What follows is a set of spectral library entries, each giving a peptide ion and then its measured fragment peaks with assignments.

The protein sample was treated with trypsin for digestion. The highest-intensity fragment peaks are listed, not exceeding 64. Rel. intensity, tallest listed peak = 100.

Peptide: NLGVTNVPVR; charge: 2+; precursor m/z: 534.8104
964.549/3%; 843.471/8%; 841.487/41% "y8"
822.414/3%; 784.472/6% "y7"; 745.386/4%
744.883/3%; 701.366/3%; 685.397/22% "y6"
584.351/4% "y5"; 483.286/3%; 470.305/3% "y4"
371.240/9% "y3"; 354.214/4% "y3-NH3"; 285.155/13% "b3"
272.171/3%; 260.196/4%; 244.165/3%
244.093/4%; 235.144/5%; 228.134/26% "b2"
227.176/3%; 218.149/3%; 215.138/8%
213.159/6%; 207.112/14%; 201.123/11% "internal-VT"
200.139/49% "a2"; 199.180/15%; 197.128/3% "internal-VP"
187.144/6%; 186.124/4%; 185.165/12%
185.128/4%; 183.113/10% "internal-VT-H2O"; 175.120/11% "y1"
173.128/10% "internal-VT-CO"; 171.112/4% "internal-LG"; 169.133/3% "internal-VP-CO"
159.091/7%; 159.076/3%; 157.133/10%
157.097/3% "internal-GV"; 155.118/7%; 155.081/3%
147.113/17%; 143.117/4% "internal-LG-CO"; 141.102/3%
136.076/26%; 130.086/8%; 130.065/3%
129.102/35% "internal-GV-CO"; 120.081/14%; 115.087/3%
110.071/7%; 104.053/4%; 102.055/5%
101.071/4%; 88.040/6%; 87.056/3% "a1"
86.097/100% "imm L/I"; 84.081/15%; 84.045/4%
74.061/3% "imm T"
Confidence: secure, 99%

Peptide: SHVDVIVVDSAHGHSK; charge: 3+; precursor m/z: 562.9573
1036.513/25% "y10"; 997.558/30%; 989.461/10%
937.447/49% "y9"; 928.480/8%; 919.434/8% "y9-H2O"
901.505/9%; 900.515/22%; 858.431/11%
838.378/51% "y8"; 820.367/11% "y8-H2O"; 753.438/21%
752.456/15%; 750.418/30% "b7"; 732.391/12%
731.393/9%; 723.356/22% "y7"; 716.329/10%
682.852/8%; 666.401/8%; 651.345/53% "b6"
639.376/20%; 638.369/9%; 636.315/8% "y6"
631.349/8%; 630.355/16%; 565.286/19% "y5"
557.290/9%; 555.317/9%; 554.830/25%
554.334/22%; 553.782/11%; 538.263/42% "b5"
534.277/9%; 518.762/8% "y10(2+)"; 510.256/9%
499.283/47%; 469.224/9% "y9(2+)"; 439.189/17% "b4"
428.223/15% "y4"; 427.256/14% "internal-VDVI"; 371.203/9% "y3"
328.185/12% "internal-DVI"; 324.166/25% "b3"; 314.171/25% "internal-VDV"
259.092/8%; 234.144/12% "y2"; 225.098/100% "b2"
215.103/18% "internal-VD"; 213.159/9% "internal-VI"; 208.071/13%
199.180/8%; 199.144/13% "internal-VV"; 197.104/10% "a2"
195.087/9% "internal-HG"; 185.165/11% "internal-VI-CO"; 175.119/21%
173.092/8%; 172.072/8%; 171.149/11% "internal-VV-CO"
147.113/26% "y1"; 136.076/14%; 130.086/12% "y1-NH3"
129.102/57% "y1-H2O"
Confidence: secure, 99%

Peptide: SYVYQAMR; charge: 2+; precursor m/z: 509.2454
917.496/5%; 833.404/4%; 804.407/13%
803.452/2%; 767.386/44% "y6"; 703.374/3%
678.322/2%; 668.318/51% "y5"; 646.376/4%
505.255/16% "y4"; 488.224/3% "y4-NH3"; 473.284/2%
468.222/3%; 377.195/8% "y3"; 371.199/2%
350.172/6% "b3"; 306.158/2% "y2"; 292.128/3% "internal-YQ"
272.169/2%; 272.126/5%; 263.138/3% "internal-YV"
251.149/3%; 251.102/50% "b2"; 249.159/3%
235.144/10% "internal-YV-CO"; 223.107/100% "a2"; 215.138/4%
213.160/15%; 204.134/3%; 201.123/4%
199.180/4%; 187.144/4%; 187.107/2%
185.165/38%; 185.128/10%; 181.097/2%
178.086/3%; 175.119/19% "y1"; 173.129/4%
171.112/3%; 159.076/2%; 158.092/3% "y1-NH3"
157.133/18%; 157.097/3%; 155.081/2%
147.113/13%; 143.118/4%; 136.076/33% "imm Y"
130.086/6%; 129.102/24%; 129.066/3%
120.081/16%; 115.087/3%; 113.071/4%
110.072/10%; 104.053/3% "imm M"; 102.055/5%
101.071/5% "imm Q"; 87.056/5%; 86.097/64%
84.081/12%; 84.045/4% "imm Q-NH3"; 74.061/3%
72.081/51% "imm V"
Confidence: secure, 99%

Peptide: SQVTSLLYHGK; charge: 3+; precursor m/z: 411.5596
918.507/23% "y8"; 817.456/54% "y7"; 799.447/3% "y7-H2O"
730.427/27% "y6"; 653.303/10%; 621.358/6%
617.340/66% "y5"; 599.334/4%; 509.285/7% "y9(2+)"
504.256/59% "y4"; 494.262/3%; 478.307/7%
469.221/9%; 459.753/21% "y8(2+)"; 450.195/3%
421.763/13%; 414.213/11% "internal-LYH"; 409.233/12% "y7(2+)"
400.225/3% "y7-H2O(2+)"; 381.176/11%; 365.220/18%
363.165/3%; 341.193/48% "y3"; 323.182/7% "y3-H2O"
315.165/7% "b3"; 314.207/3% "internal-SLL"; 312.155/4%
309.173/8% "y5(2+)"; 302.170/4% "internal-TSL"; 301.130/21% "internal-YH"
284.160/14% "internal-TSL-H2O"; 270.144/16%; 216.098/100% "b2"
215.139/4%; 213.098/3%; 204.134/20% "y2"
201.124/34% "internal-VT"; 199.181/3%; 199.071/14% "b2-NH3"
198.087/4% "b2-H2O"; 195.087/8% "internal-HG"; 189.087/19% "internal-TS"
188.103/7% "a2"; 187.144/9%; 183.113/20% "internal-VT-H2O"
181.061/35%; 175.119/11%; 173.128/68% "internal-VT-CO"
171.076/9% "internal-TS-H2O"; 164.034/9%; 161.092/15% "internal-TS-CO"
155.118/8%; 147.112/10% "y1"; 147.076/4%
143.118/11%; 136.076/29% "imm Y"; 129.102/18% "y1-H2O"
129.066/3%; 128.107/19%; 120.081/23%
110.071/19% "imm H"; 105.066/91%; 101.071/3% "imm Q"
86.097/89% "imm L/I"
Confidence: secure, 99%

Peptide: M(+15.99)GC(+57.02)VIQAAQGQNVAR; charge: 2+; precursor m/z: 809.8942
1471.734/2% "y14"; 1415.707/2%; 1254.690/22% "y12"
1237.641/3%; 1157.607/5%; 1155.621/67% "y11"
1138.599/4% "y11-NH3"; 1121.576/1%; 1120.589/2%
1042.537/100% "y10"; 1025.511/18% "y10-NH3"; 1024.522/5%
914.478/69% "y9"; 897.450/3% "y9-NH3"; 847.374/4% "b8"
843.443/54% "y8"; 826.411/3% "y8-NH3"; 801.393/3%
783.380/2% "b8-CH4SO"; 776.338/6% "b7"; 772.406/29% "y7"
755.382/3% "y7-NH3"; 712.341/4% "b7-CH4SO"; 705.303/3% "b6"
644.347/34% "y6"; 587.323/5% "y5"; 578.243/2%
577.249/16% "b5"; 549.251/12% "a5"; 532.228/2%
513.251/10% "b5-CH4SO"; 486.236/3%; 464.163/38% "b4"
459.266/7% "y4"; 436.168/25% "a4"; 433.156/2%
430.210/2% "internal-GC(+57.02)VI"; 400.161/6% "b4-CH4SO"; 373.153/28%
372.132/4%; 365.094/56% "b3"; 355.143/2%
345.225/4% "y3"; 345.159/4%; 345.117/1%
337.100/2% "a3"; 317.128/4% "internal-GC(+57.02)V"; 309.154/3%
302.298/2%; 301.097/9% "b3-CH4SO"; 281.125/2%
274.085/11%; 273.066/1%; 260.105/4% "internal-C(+57.02)V"
246.156/14% "y2"; 242.149/3% "internal-IQ"; 232.111/5% "internal-C(+57.02)V-CO"
226.119/1%; 222.091/2%; 205.064/13% "b2"
204.086/1%; 175.119/11% "y1"; 133.043/15% "imm C(cam)"
129.102/3%
Confidence: secure, 99%